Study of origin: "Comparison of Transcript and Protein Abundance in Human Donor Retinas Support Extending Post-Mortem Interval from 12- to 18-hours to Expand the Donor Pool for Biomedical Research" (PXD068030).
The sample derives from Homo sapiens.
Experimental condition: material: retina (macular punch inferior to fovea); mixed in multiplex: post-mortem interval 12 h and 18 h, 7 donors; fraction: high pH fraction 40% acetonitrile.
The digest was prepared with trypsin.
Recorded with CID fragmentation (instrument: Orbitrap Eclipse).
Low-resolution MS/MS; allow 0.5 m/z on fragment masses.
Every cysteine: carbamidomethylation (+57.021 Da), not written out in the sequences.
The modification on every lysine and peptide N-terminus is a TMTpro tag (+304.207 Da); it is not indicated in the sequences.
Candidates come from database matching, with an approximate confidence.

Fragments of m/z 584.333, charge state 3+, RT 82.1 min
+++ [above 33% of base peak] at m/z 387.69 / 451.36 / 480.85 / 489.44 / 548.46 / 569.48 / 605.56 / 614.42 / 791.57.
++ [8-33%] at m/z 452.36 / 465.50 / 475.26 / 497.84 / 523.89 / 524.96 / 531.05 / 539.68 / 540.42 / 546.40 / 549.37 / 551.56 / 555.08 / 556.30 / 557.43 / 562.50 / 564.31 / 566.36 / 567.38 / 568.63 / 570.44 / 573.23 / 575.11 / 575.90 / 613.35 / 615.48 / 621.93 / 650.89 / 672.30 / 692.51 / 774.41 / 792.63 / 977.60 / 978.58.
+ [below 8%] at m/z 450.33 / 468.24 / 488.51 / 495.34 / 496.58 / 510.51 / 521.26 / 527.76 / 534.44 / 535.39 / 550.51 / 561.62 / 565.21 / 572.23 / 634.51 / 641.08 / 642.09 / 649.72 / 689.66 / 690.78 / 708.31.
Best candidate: YLPLWCYK
Probability correct: 98%
Other possibilities: nothing close
Modifications: only the fixed ones
Molecular formula: C73[13C]14H129N13[15N]4O18S
Calculated monoisotopic mass: 1749.9773 Da
Explained intensity: 47%
Bonds covered: 5 of 7
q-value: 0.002
Observed mass: 1749.977 Da
Matched peaks: 451.36: y1; 614.42: y2; 774.41: y3; 480.85: y4 2+; 468.24: b1; 791.57: b4; 977.60: b5; 489.44: b5 2+; 569.48: b6 2+; 650.89: b7 2+; 452.36: y1 M+1; 615.48: y2 M+1; 792.63: b4 M+1; 978.58: b5 M+1